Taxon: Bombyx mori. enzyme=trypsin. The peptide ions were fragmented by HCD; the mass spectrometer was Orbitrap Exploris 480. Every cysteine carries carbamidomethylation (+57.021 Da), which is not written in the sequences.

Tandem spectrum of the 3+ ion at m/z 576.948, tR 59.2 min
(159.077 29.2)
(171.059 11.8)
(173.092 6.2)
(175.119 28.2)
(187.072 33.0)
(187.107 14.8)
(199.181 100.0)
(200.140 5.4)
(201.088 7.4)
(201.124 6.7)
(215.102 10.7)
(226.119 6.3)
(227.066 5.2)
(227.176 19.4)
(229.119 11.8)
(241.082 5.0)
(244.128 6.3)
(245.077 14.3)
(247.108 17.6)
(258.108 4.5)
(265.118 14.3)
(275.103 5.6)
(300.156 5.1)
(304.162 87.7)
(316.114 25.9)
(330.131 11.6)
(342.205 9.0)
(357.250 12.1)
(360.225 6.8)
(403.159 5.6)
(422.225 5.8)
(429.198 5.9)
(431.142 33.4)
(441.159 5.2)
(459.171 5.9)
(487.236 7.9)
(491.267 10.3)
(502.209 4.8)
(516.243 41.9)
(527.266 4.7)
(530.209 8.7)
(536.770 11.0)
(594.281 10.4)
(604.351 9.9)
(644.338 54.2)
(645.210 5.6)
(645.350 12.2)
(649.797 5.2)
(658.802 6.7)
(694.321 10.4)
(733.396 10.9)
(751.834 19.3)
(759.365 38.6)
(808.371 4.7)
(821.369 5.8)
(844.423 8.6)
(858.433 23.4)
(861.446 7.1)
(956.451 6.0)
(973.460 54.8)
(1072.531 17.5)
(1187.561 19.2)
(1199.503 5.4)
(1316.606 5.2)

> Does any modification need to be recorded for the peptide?
Negative.

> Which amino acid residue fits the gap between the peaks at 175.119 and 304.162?
It works out to 129.043, which fits glutamate (E) (residue mass 129.043).

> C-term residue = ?
Arginine (R)

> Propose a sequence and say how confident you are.
LLDAEDVDVDKPDER 0.99

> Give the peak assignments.
159.077 (DA-CO internal); 173.092 (AE-CO internal); 175.119 (y1); 187.072 (DA internal); 187.107 (DV-CO internal); 199.181 (a2); 201.088 (AE internal); 201.124 (LD-CO internal); 215.102 (DV internal); 227.066 (ED-H2O internal); 227.176 (b2); 229.119 (LD internal); 244.128 (DK internal); 245.077 (ED internal); 300.156 (LDA internal); 304.162 (y2); 316.114 (DAE internal); 330.131 (DVD internal); 342.205 (b3); 429.198 (LDAE internal); 431.142 (DAED internal); 459.171 (EDVD internal); 487.236 (y8++); 516.243 (y4); 536.770 (y9++); 594.281 (y10++); 644.338 (y5); 649.797 (y11-H2O++); 658.802 (y11++); 694.321 (y12++); 751.834 (y13++); 759.365 (y6); 808.371 (y14++); 858.433 (y7); 973.460 (y8); 1072.531 (y9); 1187.561 (y10); 1316.606 (y11)
Probable co-eluting peptide: EYQELMNVK (2+), giving 360.225 (y3); 491.267 (y4); 604.351 (y5); 733.396 (y6); 861.446 (y7)